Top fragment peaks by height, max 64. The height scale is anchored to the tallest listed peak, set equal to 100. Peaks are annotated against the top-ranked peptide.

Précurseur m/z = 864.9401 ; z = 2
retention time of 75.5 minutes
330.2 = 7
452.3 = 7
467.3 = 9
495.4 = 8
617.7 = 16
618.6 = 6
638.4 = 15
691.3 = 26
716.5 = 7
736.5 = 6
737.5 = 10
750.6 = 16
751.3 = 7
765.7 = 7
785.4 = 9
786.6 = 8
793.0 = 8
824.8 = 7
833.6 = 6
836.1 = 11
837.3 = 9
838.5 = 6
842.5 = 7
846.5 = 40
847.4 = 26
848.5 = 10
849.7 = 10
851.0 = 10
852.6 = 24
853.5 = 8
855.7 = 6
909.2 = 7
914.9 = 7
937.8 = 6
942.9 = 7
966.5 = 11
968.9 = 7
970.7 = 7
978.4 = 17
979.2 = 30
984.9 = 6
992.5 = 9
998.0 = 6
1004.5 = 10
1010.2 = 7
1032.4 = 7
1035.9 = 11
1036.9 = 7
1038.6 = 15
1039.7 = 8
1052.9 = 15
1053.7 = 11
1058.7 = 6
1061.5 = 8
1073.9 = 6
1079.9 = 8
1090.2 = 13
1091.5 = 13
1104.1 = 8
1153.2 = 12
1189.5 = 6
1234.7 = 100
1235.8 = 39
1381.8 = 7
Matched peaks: y(4) at 452.3, y(6) at 638.4, y(7) at 737.5, y(8) at 852.6, y(9) at 1038.6, y(11) at 1234.7, y(12) at 1381.8, b(4) at 495.4, b(8) at 992.5, b(9) at 1091.5, b(3)-H2O at 330.2, a(4) at 467.3, y(12)²⁺ or b(6) at 691.3, y(8) M+1 at 853.5, y(9) M+1 at 1039.7, y(11) M+1 at 1235.8
Suggested sequence: FSLFPVWDVSVGGYR (very strong)
Modified residues: none; Formula: C84H117N19O21; Calculated monoisotopic mass: 1727.8671 Da; Precursor mass error: -0.9 ppm; Measured neutral mass: 1727.866 Da

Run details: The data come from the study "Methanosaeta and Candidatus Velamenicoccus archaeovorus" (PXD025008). Digestion: trypsin. The mass spectrometer used was LTQ Orbitrap Velos, with CID as the fragmentation method. Fragments were measured at unit resolution, so match them within 0.5 m/z.